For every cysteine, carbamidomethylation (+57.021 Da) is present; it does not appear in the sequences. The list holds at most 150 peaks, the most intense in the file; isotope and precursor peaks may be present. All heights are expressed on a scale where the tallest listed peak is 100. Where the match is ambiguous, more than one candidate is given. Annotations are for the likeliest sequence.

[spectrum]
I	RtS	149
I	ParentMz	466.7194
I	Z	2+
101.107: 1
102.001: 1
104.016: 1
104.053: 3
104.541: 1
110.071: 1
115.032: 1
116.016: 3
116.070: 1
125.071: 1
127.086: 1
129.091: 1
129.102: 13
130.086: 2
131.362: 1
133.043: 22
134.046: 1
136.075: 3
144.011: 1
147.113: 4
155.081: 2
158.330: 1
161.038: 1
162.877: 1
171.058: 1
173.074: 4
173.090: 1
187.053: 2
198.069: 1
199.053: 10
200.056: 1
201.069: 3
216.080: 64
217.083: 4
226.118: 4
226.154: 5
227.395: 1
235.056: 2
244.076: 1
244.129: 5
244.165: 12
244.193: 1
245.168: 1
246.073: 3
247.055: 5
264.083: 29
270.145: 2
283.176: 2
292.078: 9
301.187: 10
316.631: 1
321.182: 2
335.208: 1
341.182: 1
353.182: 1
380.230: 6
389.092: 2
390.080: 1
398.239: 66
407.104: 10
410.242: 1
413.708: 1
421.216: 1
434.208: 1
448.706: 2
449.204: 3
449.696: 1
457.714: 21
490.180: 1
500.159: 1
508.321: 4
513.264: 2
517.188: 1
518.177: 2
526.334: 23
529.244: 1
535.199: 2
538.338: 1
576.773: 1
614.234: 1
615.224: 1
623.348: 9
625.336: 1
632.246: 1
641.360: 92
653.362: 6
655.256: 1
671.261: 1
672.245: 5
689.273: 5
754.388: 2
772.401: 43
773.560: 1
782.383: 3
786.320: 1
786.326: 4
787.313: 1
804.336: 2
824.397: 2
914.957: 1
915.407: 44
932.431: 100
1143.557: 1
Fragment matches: 147.113 y1; 244.165 y2; 301.187 y3; 398.239 y4; 526.334 y5; 641.360 y6; 321.182 y6²⁺; 772.401 y7; 292.078 b2; 407.104 b3; 535.199 b4; 632.246 b5; 316.631 b5²⁺; 689.273 b6; 786.326 b7; 129.102 y1-H2O; 130.086 y1-NH3; 226.154 y2-H2O; 283.176 y3-H2O; 380.230 y4-H2O; 623.348 y6-H2O; 754.388 y7-H2O; 389.092 b3-H2O; 517.188 b4-H2O; 518.177 b4-NH3; 615.224 b5-NH3; 671.261 b6-H2O; 672.245 b6-NH3; 133.043 a1; 264.083 a2; 457.714 p-H2O²⁺; 932.431 p; 127.086 int. PG-CO; 155.081 int. PG; 244.129 int. DK; 341.182 int. DKP; 101.107 imm. K; 104.053 imm. M; 134.046 a1+i; 245.168 y2+i
Candidate: CMDKPGPK
How sure: confident, 99%
Formula: C38H65N11O12S2
Theoretical neutral mass: 931.4256 Da
Precursor mass error: -1.4 ppm
Backbone bonds with an ion: 7 of 7
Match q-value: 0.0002
Neutral mass: 931.424 Da

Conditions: Cell line proteomes, deep-scale with peptide fractionation; LC-MS/MS on an Orbitrap Fusion Lumos; reanalysed with MaxQuant. The proteins were cleaved with trypsin. Note that the instrument was Orbitrap Fusion Lumos.